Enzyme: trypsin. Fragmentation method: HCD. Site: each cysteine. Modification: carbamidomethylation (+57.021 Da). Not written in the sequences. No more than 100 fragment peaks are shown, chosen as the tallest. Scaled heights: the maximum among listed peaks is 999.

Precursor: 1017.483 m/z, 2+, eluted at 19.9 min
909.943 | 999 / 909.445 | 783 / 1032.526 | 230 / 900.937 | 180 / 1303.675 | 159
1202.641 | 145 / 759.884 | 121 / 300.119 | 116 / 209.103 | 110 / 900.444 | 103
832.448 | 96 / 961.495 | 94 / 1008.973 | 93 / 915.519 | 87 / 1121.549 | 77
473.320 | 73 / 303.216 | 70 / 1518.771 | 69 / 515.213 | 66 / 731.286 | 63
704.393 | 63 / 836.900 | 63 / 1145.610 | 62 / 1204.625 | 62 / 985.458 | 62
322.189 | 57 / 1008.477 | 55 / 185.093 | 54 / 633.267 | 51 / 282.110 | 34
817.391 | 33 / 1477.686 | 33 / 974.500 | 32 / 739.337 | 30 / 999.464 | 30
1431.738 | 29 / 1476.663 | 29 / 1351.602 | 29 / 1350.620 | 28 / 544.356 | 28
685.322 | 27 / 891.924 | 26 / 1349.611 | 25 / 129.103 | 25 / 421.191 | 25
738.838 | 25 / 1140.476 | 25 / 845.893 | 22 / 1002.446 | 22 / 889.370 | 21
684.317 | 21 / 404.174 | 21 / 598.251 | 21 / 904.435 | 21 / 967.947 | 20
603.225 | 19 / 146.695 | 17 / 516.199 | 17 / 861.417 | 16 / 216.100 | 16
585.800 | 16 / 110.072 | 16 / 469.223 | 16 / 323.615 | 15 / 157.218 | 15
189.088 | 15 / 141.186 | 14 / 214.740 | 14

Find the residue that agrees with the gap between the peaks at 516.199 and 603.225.
Subtraction gives 87.026, which matches the residue mass of serine (S) (87.032).

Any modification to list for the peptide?
No modification to report.

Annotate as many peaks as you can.
303.216 y2 +RK | 473.320 y4 +GI | 544.356 y5 +A | 704.393 y6 +C | 832.448 y7 +Q | 961.495 y8 +E | 1032.526 y9 +A | 1145.610 y10 +L | 1202.641 y11 +G | 1303.675 y12 +T | 1431.738 y13 +Q | 1518.771 y14 +S | 759.884 y14^2 | 817.391 y15^2 +D | 909.445 y17^2 +PS | 516.199 b5 | 603.225 b6 +S | 731.286 b7 +Q | 889.370 b9 +TG | 1002.446 b10 +L | 129.103 y1-18 | 900.444 y17-18^2 | 900.937 y17-17^2 | 189.088 a2 | 1008.477 parent-18^2 | 1008.973 parent-17^2 | 185.093 int. PS | 216.100 int. SQ | 282.110 int. DPS-18 | 300.119 int. DPS | 515.213 int. PSDSQ | 909.943 y17^2+i

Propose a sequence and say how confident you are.
TDPSDSQTGLAEQCAGIRK (prob. 99%)

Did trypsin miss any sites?
1, on the C-terminal side of R18.

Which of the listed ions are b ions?
b5, b6, b7, b9 and b10.